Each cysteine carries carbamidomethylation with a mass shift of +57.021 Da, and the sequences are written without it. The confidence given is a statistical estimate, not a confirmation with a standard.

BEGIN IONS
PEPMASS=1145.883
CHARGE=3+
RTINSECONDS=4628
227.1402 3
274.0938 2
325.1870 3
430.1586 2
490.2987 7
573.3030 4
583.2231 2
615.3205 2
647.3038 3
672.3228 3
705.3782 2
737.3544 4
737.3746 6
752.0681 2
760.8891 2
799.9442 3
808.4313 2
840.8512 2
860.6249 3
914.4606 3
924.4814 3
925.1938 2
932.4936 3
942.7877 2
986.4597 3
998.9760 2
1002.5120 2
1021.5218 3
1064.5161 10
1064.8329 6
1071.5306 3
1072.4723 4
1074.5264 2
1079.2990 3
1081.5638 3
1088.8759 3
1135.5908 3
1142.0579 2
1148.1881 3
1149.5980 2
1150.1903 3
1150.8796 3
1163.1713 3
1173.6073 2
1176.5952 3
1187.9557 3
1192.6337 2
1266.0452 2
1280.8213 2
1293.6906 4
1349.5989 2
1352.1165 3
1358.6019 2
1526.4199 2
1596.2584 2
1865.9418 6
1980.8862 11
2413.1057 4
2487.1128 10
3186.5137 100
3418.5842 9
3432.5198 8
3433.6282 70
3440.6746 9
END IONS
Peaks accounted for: 490.2987 = y4, 986.4597 = y8, 737.3544 = y12++, 1980.8862 = y17, 1072.4723 = y18++, 573.3030 = b5, 1021.5218 = b9, 932.4936 = b8-H2O
Suggested sequence: TFPNLYTLATGLYPESHGIVCN(+0.98)SMYDPVFK (50%)

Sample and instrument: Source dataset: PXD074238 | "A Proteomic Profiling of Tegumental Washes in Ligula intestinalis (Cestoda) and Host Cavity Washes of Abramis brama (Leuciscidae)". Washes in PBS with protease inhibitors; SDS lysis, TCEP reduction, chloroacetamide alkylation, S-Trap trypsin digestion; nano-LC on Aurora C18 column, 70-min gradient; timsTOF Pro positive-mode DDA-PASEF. Experimental condition: extract: PBS wash with protease inhibitors. Peptides were produced with trypsin as the protease. Spectrometer: timsTOF Pro.